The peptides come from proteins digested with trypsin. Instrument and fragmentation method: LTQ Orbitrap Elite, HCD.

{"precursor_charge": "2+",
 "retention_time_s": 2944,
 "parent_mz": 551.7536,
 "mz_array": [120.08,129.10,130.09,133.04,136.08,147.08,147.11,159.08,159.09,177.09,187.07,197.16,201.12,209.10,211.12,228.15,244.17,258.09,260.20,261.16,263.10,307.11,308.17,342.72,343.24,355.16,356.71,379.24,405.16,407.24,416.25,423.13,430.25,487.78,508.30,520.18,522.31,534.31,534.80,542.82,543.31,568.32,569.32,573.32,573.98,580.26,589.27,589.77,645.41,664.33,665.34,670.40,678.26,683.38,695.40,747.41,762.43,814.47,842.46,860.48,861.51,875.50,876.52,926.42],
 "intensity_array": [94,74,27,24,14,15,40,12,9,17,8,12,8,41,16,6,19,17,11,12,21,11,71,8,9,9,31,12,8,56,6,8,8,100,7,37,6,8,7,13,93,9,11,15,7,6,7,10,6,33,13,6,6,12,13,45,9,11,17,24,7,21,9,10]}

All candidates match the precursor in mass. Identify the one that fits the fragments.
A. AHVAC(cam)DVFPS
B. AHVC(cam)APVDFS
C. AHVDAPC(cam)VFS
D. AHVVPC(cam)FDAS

AHVVPC(cam)FDAS, candidate D. Looking at matched b and y ions, we get 2 for A, 2 for B, 2 for C and 6 for D.

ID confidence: high
Peaks accounted for: Imm-F at 120.08 | b3 at 308.17 | b4 at 407.24 | b2 at 209.10 | internal PC(cam)FD at 520.18 | b6 at 664.33 | Imm-C(cam) at 133.04 | y2 at 177.09 | y2-18 at 159.08 | a4 at 379.24 | b8 at 926.42 | internal C(cam)FD at 423.13 | internal PC(cam)F at 405.16 | y6-18 at 678.26